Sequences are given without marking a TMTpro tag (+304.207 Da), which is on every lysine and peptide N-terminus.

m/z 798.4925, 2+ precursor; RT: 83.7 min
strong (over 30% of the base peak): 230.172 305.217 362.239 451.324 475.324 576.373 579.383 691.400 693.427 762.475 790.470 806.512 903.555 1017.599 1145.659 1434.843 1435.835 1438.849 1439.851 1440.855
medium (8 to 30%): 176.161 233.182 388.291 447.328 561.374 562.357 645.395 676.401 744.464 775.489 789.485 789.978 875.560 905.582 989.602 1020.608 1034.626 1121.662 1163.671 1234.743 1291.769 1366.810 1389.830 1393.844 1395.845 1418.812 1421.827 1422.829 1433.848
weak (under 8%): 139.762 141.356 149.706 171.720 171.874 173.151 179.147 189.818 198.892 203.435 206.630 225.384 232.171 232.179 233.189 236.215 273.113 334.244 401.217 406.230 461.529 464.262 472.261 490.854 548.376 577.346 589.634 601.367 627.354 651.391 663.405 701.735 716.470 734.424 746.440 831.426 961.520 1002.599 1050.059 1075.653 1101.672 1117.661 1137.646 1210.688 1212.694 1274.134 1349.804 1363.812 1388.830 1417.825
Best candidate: GISNLELNK (prob. 95%)
Mods: only the fixed ones | Molecular formula: C58[13C]14H124N14[15N]4O21 | Calculated monoisotopic mass: 1594.9540 Da | Mass error: +10.3 ppm | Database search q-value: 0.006 | Protein match: M-phase phosphoprotein 8 (Mphosph8, Q3TYA6) | Residues: 368-376
Ions assigned: y(5)-NH3 (903.555) | y(4)-NH3 (790.470) | y(1) (451.324) | intact tag (305.217) | y(6)-NH3 (1017.599) | b(2) (475.324) | b(1) (362.239) | b(8) (1145.659) | a(2) (447.328) | p-NH3++ (789.978) | b(3) (562.357) | b(4) (676.401) | y(7) (1121.662) | b(5) (789.485) | y(6) (1034.626) | y(8) (1234.743) | a(1) (334.244) | a(8) (1117.661)

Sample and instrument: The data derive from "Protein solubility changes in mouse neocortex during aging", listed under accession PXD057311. The specimen is from Mus musculus. Sample details: run type: fraction series; material: neocortex; fraction: basic pH fraction 20. The proteins had been digested by trypsin. Note that the data were acquired on Orbitrap Exploris 480 with HCD fragmentation.